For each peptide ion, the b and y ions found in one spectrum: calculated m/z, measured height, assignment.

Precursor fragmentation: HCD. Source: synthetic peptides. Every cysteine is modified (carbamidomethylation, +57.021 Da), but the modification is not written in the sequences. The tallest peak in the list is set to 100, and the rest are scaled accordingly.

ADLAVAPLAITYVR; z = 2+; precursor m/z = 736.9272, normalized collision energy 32
175.119 5 y1
187.071 3 b2
274.187 1 y2
300.155 40 b3
371.193 31 b4
437.251 2 y3
466.782 5 y8²⁺
470.261 12 b5
502.300 1 y9²⁺
538.298 5 y4
541.298 4 b6
651.382 5 y5
722.420 6 y6
835.504 4 y7
932.556 100 y8
1003.594 66 y9
1102.662 27 y10
1173.699 9 y11

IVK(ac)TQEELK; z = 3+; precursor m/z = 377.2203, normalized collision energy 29
147.113 100 y1
389.239 54 y3
508.785 62 y8²⁺
612.372 12 b5
741.414 31 b6
870.457 17 b7

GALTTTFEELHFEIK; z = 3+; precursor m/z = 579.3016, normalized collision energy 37
129.066 27 b2
147.113 75 y1
242.150 48 b3
260.197 93 y2
343.198 23 b4
389.239 12 y3
393.729 8 y6²⁺
536.308 83 y4
596.306 46 y9²⁺
646.830 31 y10²⁺
673.367 95 y5
697.354 8 y11²⁺
747.877 10 y12²⁺
786.451 49 y6
915.493 81 y7
1044.536 100 y8
1191.604 69 y9
1292.652 36 y10

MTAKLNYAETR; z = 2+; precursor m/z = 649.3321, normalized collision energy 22
175.119 18 y1
233.095 19 b2
276.167 56 y2
304.133 12 b3
432.228 28 b4
476.246 13 y4
497.769 52 y8²⁺
533.288 100 y9²⁺
545.312 31 b5
583.812 40 y10²⁺
639.310 23 y5
659.354 37 b6
753.353 79 y6
822.418 12 b7
866.437 100 y7
994.532 17 y8
1022.498 50 b9
1065.569 25 y9

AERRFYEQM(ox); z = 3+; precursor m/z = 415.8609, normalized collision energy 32
166.053 28 y1
201.087 4 b2
257.148 18 b4²⁺
330.682 15 b5²⁺
357.188 2 b3
412.214 54 b6²⁺
476.735 100 b7²⁺
513.289 3 b4
523.248 2 y7²⁺
540.765 26 b8²⁺
823.421 1 b6
952.464 2 b7

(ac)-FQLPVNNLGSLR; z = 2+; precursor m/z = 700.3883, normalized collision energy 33
175.119 5 y1
288.203 1 y2
318.145 57 b2
375.235 2 y3
431.229 4 b3
432.257 7 y4
485.277 15 y9²⁺
541.819 3 y10²⁺
545.341 3 y5
659.383 5 y6
773.426 11 y7
872.495 6 y8
969.548 100 y9
1082.632 9 y10

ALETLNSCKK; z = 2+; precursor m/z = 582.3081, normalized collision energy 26
147.113 13 y1
185.128 74 b2
275.208 5 y2
314.171 20 b3
415.219 16 b4
425.726 18 y7²⁺
435.238 5 y3
490.247 94 y8²⁺
522.270 15 y4
528.303 5 b5
546.790 39 y9²⁺
636.313 50 y5
749.397 39 y6
850.445 86 y7
979.488 100 y8
1017.503 5 b9

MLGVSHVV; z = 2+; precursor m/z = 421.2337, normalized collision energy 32
118.086 7 y1
245.132 33 b2
302.153 13 b3
313.160 2 b6²⁺
354.214 40 y3
355.713 1 y7²⁺
441.246 40 y4
540.314 6 y5
597.336 100 y6
625.313 4 b6
710.420 34 y7

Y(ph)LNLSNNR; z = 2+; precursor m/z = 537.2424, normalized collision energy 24
175.119 4 y1
289.162 6 y2
357.121 34 b2
359.186 5 y6²⁺
403.205 18 y3
415.728 4 y7²⁺
471.164 19 b3
490.237 100 y4
584.248 29 b4
603.321 51 y5
671.280 3 b5
717.364 100 y6
830.448 3 y7

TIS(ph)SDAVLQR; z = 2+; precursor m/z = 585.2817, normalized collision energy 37
175.119 65 y1
215.139 20 b2
303.178 14 y2
416.262 44 y3
515.330 29 y4
586.367 100 y5
701.394 43 y6
788.426 43 y7
955.424 17 y8

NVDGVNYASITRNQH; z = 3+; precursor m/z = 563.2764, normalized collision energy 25
156.077 5 y1
214.119 18 b2
329.146 2 b3
386.167 2 b4
463.744 2 y8²⁺
545.275 3 y9²⁺
554.279 1 y4
602.297 11 y10²⁺
651.831 3 y11²⁺
655.327 3 y5
680.342 17 y12²⁺
737.855 100 y13²⁺
768.411 1 y6
787.390 3 y14²⁺
855.443 5 y7
926.480 3 y8
1089.544 1 y9

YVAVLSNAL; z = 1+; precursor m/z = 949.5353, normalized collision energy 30
203.139 2 y2
263.139 37 b2
317.182 6 y3
334.176 100 b3
404.214 7 y4
433.245 40 b4
546.329 10 b5
633.361 3 b6
818.441 12 b8

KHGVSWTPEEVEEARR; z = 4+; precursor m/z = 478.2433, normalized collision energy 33
175.119 9 y1
201.632 4 y3²⁺
266.161 4 b2
330.675 1 y5²⁺
348.185 3 b6²⁺
372.188 26 y9³⁺
380.209 7 y6²⁺
398.709 2 b7²⁺
402.257 2 y3
422.251 2 b4
444.730 15 y7²⁺
509.252 19 y8²⁺
531.300 1 y4
557.778 100 y9²⁺
608.302 7 y10²⁺
660.342 2 y5
695.362 3 b6
796.410 2 b7

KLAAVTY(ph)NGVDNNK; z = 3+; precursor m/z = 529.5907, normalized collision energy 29
147.113 21 y1
242.186 3 b2
261.156 11 y2
313.223 10 b3
375.199 13 y3
384.261 16 b4
483.329 65 b5
490.226 100 y4
499.739 16 b9²⁺
584.377 24 b6
589.294 22 y5
646.315 40 y6
760.358 18 y7
827.406 12 b7
941.449 4 b8
998.471 19 b9
1003.388 5 y8